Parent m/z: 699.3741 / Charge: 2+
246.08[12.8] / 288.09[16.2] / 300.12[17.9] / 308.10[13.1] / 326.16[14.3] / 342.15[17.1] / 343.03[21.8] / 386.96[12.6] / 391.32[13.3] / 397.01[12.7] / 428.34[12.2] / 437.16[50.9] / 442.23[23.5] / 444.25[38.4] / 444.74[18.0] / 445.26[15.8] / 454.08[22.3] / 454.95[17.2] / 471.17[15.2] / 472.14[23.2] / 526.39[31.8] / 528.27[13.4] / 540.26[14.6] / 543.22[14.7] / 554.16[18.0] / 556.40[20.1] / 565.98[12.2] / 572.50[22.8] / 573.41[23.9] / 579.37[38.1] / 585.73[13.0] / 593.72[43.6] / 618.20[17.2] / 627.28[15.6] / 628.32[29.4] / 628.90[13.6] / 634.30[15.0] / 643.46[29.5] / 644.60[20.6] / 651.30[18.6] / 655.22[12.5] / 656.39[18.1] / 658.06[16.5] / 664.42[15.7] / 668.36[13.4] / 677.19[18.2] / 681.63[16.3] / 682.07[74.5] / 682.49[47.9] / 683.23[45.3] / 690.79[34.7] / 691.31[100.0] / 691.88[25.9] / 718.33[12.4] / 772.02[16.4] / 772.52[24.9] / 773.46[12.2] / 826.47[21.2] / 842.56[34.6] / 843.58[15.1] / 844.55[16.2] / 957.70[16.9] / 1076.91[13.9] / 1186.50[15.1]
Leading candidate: IVDGGNAQAQGVLR (confident)
Precursor error: -6.2 ppm; Backbone bonds with an ion: 8 of 13; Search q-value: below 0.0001; Residues the ladder does not order: I1-V2, D3-G5, G11-V12, L13-R14
Ions assigned: y(2) at 288.09, a(3) at 300.12, b(5) at 442.23, y(4) at 444.25, a(6) at 528.27, b(6) at 556.40, y(5) at 572.50, y(12)²⁺ at 593.72, b(7) at 627.28, y(6) at 643.46, precursor-H2O²⁺ at 690.79, precursor-NH3²⁺ at 691.31, b(9) at 826.47, y(8) at 842.56, y(8)+i at 843.58

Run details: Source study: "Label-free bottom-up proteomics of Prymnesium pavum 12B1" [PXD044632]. Derived from Prymnesium parvum. Sample details: strain: 12B1; material: lyophilized cell pellet; extract: tryptic peptides (urea/SDS lysate). For digestion, trypsin was used. The instrument in this experiment was Orbitrap Fusion; ions were fragmented by CID. The fragment scans are low resolution (about ±0.5 m/z).